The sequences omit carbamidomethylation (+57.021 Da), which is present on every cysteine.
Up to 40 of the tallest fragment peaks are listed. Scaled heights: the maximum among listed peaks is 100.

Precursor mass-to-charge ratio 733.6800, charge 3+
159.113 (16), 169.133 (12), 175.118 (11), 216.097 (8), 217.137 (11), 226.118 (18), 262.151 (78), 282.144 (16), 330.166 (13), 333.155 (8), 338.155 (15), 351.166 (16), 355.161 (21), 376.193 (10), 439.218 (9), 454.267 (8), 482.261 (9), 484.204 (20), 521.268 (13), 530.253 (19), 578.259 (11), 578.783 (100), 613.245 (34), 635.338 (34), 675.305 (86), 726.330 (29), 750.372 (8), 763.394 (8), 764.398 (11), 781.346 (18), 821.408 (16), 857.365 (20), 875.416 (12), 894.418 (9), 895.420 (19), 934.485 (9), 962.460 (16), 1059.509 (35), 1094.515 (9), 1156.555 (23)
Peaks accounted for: 175.118: y1+, 262.151: y2+, 376.193: y3+, 578.259: y5+, 675.305: y6+, 338.155: y6++, 875.416: y8+, 962.460: y9+, 1059.509: y10+, 530.253: y10++, 1156.555: y11+, 578.783: y11++, 894.418: y16++, 781.346: b7-H2O+, 159.113: a2+, 226.118: int(PQ), 282.144: int(PPS), 355.161: int(PQE), 482.261: int(PPSSL), 484.204: int(PQEE), 613.245: int(PQEEE), 726.330: int(PQEEEI)
Proposed sequence: SVPQEEEIMPPSSLPSN[+0.9840]NSR (low); SVPQEEEIMPPSSLPSNN[+0.9840]SR (low)
These differ only in where the modification sits.
Precursor neutral mass: 2198.018 Da

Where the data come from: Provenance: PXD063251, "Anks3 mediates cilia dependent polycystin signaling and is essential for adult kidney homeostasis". Species of origin: Mus musculus. The study asks how Anks3 mediates cilia-dependent polycystin signaling in the kidney. Anks3 was immunoprecipitated from primary kidney cell cultures of an inducible Pkd1 conditional mouse line, with (Pkd1 knockout) or without (wild type) in vitro doxycycline induction, three mice each. The Anks3 interactors and phosphorylation changes were compared by label-free proteomics. Recorded for this sample: strain: Pkd1 flox/flox; Pax8rtTA; TetOCre; material: primary kidney cell culture; extract: anti-Anks3 immunoprecipitate, 75 kDa gel band. Protein cleavage by trypsin. MS/MS acquired on Q Exactive Plus.